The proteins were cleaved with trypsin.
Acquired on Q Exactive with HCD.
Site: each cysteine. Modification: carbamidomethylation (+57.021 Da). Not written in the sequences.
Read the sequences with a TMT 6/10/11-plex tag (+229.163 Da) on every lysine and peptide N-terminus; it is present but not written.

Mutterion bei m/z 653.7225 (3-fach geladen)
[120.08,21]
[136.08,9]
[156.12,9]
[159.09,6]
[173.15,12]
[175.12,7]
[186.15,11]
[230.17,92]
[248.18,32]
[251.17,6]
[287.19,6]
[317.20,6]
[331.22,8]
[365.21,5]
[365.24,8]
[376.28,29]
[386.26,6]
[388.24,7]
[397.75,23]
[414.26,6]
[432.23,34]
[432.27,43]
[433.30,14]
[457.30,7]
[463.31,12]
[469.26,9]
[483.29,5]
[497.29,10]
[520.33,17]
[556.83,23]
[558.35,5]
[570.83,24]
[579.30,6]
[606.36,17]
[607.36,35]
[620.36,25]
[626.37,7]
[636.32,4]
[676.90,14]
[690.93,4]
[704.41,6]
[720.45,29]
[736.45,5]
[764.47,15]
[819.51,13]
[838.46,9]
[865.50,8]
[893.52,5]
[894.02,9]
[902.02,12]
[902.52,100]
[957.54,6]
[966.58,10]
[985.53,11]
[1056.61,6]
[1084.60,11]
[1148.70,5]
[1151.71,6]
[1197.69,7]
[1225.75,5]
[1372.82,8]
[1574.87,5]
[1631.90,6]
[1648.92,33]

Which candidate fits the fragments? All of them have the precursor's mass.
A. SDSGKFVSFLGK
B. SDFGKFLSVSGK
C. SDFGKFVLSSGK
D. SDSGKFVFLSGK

(C)

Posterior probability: 99%
Annotation:
* 376.28 = y1 +K
* 433.30 = y2 +G
* 520.33 = y3 +S
* 607.36 = y4 +S
* 720.45 = y5 +L
* 819.51 = y6 +V
* 966.58 = y7 +F
* 690.93 = y9^2 +GK
* 764.47 = y10^2 +F
* 317.20 = b1 +S
* 432.23 = b2 +D
* 579.30 = b3 +F
* 636.32 = b4 +G
* 497.29 = b5^2 +K
* 570.83 = b6^2 +F
* 620.36 = b7^2 +V
* 676.90 = b8^2 +L
* 120.08 = immonium F
* 230.17 = whole tag